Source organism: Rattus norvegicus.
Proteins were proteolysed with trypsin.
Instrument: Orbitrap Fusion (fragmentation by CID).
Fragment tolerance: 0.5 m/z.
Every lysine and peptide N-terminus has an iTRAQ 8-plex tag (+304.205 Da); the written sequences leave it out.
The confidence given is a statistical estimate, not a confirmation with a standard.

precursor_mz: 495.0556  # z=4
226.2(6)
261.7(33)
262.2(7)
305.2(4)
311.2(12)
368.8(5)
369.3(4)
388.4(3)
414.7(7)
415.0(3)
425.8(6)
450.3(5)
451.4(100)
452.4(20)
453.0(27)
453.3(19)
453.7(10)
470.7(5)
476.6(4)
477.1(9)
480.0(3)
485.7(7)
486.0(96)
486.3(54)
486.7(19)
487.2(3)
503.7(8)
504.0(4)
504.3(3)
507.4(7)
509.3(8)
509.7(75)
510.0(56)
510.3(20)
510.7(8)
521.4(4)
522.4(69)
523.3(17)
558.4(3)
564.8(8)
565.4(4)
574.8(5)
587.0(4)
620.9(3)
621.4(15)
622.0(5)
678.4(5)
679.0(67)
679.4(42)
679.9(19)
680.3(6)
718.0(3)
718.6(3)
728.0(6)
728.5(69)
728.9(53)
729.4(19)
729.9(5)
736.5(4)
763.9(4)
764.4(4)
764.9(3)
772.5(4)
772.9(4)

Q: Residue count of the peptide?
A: 9 residues long.

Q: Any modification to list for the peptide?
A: No, nothing to report.

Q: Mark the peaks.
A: y(1) +K = 451.4 | y(2) +A = 522.4 | y(2)(2+) = 261.7 | y(3)(2+) +V = 311.2 | y(4) +D = 736.5 | b(6)(2+) = 679.0 | b(7)(2+) +V = 728.5 | y(3) or b(5)(2+) = 621.4 | y(1) 13C = 452.4 | y(2) 13C = 523.3

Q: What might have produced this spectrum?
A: KLYDIDVAK
Confidence in the match: almost certain
Lower-ranked matches: -

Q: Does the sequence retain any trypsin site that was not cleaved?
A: Total missed: 1 (after K1).